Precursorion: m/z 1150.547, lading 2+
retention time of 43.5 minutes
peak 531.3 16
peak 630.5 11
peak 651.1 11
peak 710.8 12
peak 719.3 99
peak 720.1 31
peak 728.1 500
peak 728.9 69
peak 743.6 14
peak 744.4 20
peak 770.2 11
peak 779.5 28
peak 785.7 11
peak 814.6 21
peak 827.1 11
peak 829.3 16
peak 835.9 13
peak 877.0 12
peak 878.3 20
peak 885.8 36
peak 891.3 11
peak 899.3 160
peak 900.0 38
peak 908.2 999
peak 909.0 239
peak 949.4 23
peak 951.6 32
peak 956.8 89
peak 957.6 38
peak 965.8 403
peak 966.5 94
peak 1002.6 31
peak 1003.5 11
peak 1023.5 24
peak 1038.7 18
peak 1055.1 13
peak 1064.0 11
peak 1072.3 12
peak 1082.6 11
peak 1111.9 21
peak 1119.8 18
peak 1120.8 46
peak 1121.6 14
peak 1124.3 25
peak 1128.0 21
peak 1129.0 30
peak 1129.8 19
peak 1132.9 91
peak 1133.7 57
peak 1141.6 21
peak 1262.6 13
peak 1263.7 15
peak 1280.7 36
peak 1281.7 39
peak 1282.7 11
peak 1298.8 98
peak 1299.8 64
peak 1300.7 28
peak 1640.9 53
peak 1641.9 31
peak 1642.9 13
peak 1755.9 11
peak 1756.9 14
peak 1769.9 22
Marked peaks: no ion series assigned
Plausible peptides: not identified
Neutral mass: 2299.079 Da

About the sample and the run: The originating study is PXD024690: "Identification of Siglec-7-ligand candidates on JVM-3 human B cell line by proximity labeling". Sampled organism(s): Homo sapiens. Conditions of this sample: strain: JVM-3; material: cells; treatment: Siglec-7(R124A)-Fc binding-deficient control bait; extract: streptavidin pull-down of proximity-biotinylated proteins. Proteins were proteolysed with trypsin. Acquisition details: instrument LTQ Orbitrap Elite, fragmentation CID. Fragment m/z values are accurate only to about 0.5.